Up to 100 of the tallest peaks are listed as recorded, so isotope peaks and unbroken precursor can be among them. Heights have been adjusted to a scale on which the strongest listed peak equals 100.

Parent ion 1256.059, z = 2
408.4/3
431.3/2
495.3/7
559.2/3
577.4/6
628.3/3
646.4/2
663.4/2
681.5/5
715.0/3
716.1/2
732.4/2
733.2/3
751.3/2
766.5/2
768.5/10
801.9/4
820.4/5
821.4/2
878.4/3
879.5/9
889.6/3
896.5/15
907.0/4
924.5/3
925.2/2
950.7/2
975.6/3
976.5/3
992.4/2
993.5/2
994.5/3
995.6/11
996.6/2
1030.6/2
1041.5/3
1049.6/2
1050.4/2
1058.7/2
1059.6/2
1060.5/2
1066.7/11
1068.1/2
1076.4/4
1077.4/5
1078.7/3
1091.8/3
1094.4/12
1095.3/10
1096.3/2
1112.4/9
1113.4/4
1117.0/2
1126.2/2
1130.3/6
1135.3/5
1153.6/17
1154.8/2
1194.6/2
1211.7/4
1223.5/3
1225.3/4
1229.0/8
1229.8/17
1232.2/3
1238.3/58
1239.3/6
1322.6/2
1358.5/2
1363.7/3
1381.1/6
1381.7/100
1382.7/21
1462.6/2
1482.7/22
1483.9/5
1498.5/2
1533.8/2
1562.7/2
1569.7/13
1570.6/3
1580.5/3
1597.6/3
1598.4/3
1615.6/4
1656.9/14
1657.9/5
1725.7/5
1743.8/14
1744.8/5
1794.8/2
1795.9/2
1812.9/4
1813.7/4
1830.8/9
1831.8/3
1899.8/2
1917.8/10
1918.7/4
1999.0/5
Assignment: QNSYTSSSSSTPMSAVQSSVSSSSK
Confidence in the match: 0.98
Elemental formula: C99H163N29O45S
Explained intensity: 54%
Bond coverage: 11 of 24
Source protein: Trafficking protein particle complex II-specific subunit 120 (TRS120, Q04183)
Position in protein: 203-227
Organism: Saccharomyces cerevisiae
Stretches of unproven order: Q1-S3, Y4-S8, P12-M13, Q17-V20, S22-K25
Labelled peaks:
1381.7: y14
1482.7: y15
1382.7: y14 M+1
1153.6: y12
896.5: y9
1656.9: y17
1743.8: y18 or b17
1569.7: y16
1066.7: y11
995.6: y10
768.5: y8 or b7
1917.8: b19 or y20
1830.8: b18 or y19
879.5: y9-NH3
1112.4: b11-H2O
495.3: y5
1130.3: b11
1657.9: y17 M+1
1483.9: y15 M+1
1999.0: b20-H2O
1615.6: b16
1091.8: y22^2
1363.7: y14-H2O
1598.4: b16-H2O M+1
878.4: y9-H2O
1570.6: y16 M+1
408.4: y4
1597.6: b16-H2O
924.5: b9-H2O
996.6: y10 M+1
1154.8: y12 M+1
1358.5: b13

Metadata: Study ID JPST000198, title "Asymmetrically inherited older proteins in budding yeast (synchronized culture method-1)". Species of origin: Saccharomyces cerevisiae. Sample conditions: material: mother cells; treatment: alpha-factor synchronization; time: one cell cycle after G1 release; fraction: fraction 21. The protease used was trypsin. Instrument | LTQ Orbitrap. Fragment m/z values are accurate only to about 0.5.